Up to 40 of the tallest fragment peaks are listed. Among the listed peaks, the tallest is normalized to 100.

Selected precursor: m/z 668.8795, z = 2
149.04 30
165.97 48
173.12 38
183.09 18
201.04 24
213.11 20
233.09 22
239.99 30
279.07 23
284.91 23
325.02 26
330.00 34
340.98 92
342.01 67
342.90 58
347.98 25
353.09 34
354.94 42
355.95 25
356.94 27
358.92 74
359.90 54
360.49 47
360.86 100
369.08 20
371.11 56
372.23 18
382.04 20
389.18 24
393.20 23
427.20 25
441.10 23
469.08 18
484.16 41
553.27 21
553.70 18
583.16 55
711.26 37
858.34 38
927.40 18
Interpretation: LEQLVQFLSIF
Reliability: 99%
Chemical formula: C65H101N13O17; Precursor error: +0.5 ppm; Backbone bonds with an ion: 7 of 10; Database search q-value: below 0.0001; Source protein: Anthranilate phosphoribosyltransferase (trpD, Q112P2); Species: Trichodesmium erythraeum; Order taken from the database: L1-Q3, L8-S9
Assignments:
b3 371.11
b5 583.16
y1 165.97
b4 484.16
b7 858.34
b6 711.26
b3-H2O 353.09
y2 279.07
b3 isotope 372.23

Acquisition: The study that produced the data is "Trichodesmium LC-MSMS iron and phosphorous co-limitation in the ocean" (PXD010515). The material is from Trichodesmium erythraeum IMS101. The sample: strain: IMS101. The proteins underwent trypsin digestion. Spectra were acquired on Orbitrap Fusion. Expect fragment mass errors of up to 0.5 m/z.